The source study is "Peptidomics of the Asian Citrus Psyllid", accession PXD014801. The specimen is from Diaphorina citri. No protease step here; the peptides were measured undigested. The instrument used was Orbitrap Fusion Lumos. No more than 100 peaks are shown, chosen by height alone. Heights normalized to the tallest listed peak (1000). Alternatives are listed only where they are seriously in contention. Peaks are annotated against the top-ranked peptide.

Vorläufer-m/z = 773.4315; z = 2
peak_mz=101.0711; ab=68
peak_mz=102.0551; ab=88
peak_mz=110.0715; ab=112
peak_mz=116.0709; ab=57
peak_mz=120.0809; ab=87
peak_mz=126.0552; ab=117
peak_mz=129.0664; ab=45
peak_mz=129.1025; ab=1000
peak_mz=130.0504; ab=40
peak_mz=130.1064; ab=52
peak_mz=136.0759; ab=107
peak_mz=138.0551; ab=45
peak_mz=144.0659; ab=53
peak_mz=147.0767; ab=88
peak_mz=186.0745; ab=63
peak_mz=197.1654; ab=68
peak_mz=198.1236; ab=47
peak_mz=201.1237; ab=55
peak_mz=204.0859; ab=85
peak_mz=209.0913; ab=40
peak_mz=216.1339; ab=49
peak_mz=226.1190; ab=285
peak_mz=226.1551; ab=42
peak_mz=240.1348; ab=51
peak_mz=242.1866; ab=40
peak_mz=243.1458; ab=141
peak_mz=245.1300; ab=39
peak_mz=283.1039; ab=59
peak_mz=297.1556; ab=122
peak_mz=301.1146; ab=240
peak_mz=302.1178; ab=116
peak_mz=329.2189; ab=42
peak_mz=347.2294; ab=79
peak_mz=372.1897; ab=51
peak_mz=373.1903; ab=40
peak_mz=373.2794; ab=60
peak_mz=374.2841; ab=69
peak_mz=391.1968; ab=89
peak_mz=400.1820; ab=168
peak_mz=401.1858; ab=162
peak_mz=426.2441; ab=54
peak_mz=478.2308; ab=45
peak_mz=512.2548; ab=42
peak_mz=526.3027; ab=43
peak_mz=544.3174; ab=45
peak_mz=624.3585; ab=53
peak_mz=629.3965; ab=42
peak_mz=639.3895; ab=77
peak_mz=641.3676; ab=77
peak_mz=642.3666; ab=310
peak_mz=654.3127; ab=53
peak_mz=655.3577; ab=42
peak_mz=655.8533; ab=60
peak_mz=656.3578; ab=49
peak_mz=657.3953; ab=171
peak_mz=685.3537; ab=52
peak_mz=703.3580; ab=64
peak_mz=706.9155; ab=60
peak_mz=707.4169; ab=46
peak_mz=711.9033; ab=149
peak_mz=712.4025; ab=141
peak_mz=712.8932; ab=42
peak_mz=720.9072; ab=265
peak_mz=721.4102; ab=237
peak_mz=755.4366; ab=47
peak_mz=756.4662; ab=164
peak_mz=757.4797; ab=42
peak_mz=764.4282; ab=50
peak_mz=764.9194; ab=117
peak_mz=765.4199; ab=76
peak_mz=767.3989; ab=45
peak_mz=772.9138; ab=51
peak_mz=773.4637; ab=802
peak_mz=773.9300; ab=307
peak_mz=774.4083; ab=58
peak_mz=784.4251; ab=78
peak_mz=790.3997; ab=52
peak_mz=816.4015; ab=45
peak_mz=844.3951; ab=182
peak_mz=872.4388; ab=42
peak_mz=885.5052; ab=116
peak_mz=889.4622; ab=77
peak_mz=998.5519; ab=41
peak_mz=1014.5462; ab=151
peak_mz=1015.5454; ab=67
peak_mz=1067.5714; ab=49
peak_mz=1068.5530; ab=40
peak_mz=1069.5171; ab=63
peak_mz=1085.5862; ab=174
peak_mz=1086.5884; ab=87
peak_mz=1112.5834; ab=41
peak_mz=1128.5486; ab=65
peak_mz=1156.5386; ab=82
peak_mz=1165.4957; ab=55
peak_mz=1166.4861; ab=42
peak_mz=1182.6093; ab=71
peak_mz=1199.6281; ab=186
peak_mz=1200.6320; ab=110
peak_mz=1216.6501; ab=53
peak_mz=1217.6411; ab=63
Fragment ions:
102.0551: immonium E
198.1236: b2-18
201.1237: y2-18
216.1339: b2
329.2189: b3
347.2294: y3
526.3027: b5-18
629.3965: a6
639.3895: b6-18
655.3577: b12-18^2
655.8533: b12-17^2
656.3578: b12-17^2 M+1
657.3953: b6
711.9033: b13-18^2
712.4025: b13-18^2 M+1
720.9072: b13^2
721.4102: b13^2 M+1
756.4662: b7
764.4282: p-18^2
764.9194: p-17^2
765.4199: p-17^2 M+1
790.3997: y7
872.4388: y8-17
885.5052: b8
889.4622: y8
1014.5462: b9
1015.5454: b9 M+1
1067.5714: b10-18
1068.5530: b10-17
1085.5862: b10
1086.5884: b10 M+1
1182.6093: b11-17
1199.6281: b11
1200.6320: b11 M+1
1217.6411: y11
Assignment: KSLNTIVEEANKLS - confident
PTMs: none
Matched intensity: 32%
Backbone bonds with an ion: 9 of 13
Order not fixed by the main ion series: K1-S2, N4-I6, K12-L13